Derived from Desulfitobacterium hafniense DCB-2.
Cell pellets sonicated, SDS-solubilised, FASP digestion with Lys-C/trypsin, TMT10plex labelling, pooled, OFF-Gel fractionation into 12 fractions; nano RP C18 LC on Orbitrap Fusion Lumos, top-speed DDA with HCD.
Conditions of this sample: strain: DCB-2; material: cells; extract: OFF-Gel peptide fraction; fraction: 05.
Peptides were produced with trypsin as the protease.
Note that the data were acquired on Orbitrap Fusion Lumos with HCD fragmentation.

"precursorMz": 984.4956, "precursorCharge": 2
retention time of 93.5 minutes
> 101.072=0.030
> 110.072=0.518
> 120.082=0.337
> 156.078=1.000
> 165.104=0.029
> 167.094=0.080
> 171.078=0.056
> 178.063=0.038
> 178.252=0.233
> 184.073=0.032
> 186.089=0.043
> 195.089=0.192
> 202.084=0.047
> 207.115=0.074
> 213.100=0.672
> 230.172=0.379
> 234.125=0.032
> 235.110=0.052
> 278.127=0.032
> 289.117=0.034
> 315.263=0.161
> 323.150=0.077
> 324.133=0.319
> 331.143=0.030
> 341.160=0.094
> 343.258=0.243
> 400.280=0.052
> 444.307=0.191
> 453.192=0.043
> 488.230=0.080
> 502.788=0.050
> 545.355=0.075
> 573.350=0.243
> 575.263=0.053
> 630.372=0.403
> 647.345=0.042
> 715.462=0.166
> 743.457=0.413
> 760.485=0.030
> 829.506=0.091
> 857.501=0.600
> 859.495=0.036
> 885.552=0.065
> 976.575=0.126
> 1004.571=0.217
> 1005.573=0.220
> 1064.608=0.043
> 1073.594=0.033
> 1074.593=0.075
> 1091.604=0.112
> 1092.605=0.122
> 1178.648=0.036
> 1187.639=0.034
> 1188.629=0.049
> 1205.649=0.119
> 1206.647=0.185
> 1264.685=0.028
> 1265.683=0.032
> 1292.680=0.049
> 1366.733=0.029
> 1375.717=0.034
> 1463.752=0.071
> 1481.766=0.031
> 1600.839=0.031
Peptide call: [TMT6plex]-LTEGLNFSNSTSFQGH
P(correct): 99%
Modifications: a TMT 6/10/11-plex tag on the N-terminus; Formula: C83[13C]4H131N22[15N]O29; Monoisotopic mass: 1966.9588 Da; Error: +9.1 ppm; Matched intensity: 85%; Bonds covered: 15 of 15; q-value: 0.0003; Protein match: O-antigen ligase-related domain-containing protein (Dhaf_4494, B8FWJ7); Location: 301-316; Protein's organism: Desulfitobacterium hafniense; Measured neutral mass: 1966.977 Da; Specificity: one end was not made by the enzyme; Stretches of unproven order: none
Ion assignments: 101.072 imm Q | 110.072 imm H | 120.082 imm F | 156.078 y1 | 184.073 internal SN-H2O | 186.089 internal QG | 195.089 y2-H2O | 202.084 internal SN | 207.115 internal FS-CO | 213.100 y2 | 230.172 cleaved tag | 235.110 internal FS | 289.117 internal SNS | 315.263 a1 | 323.150 y3-H2O | 324.133 y3-NH3 | 341.160 y3 | 343.258 b1 | 444.307 b2 | 488.230 y4 | 545.355 a3 | 573.350 b3 | 575.263 y5 | 630.372 b4 | 715.462 a5 | 743.457 b5 | 829.506 a6 | 857.501 b6 | 976.575 a7 | 1004.571 b7 | 1005.573 b7 iso1 | 1073.594 b8-H2O | 1091.604 b8 | 1092.605 b8 iso1 | 1187.639 b9-H2O | 1188.629 b9-NH3 | 1205.649 b9 | 1264.685 a10 | 1265.683 a10 iso1 | 1292.680 b10 | 1375.717 b11-H2O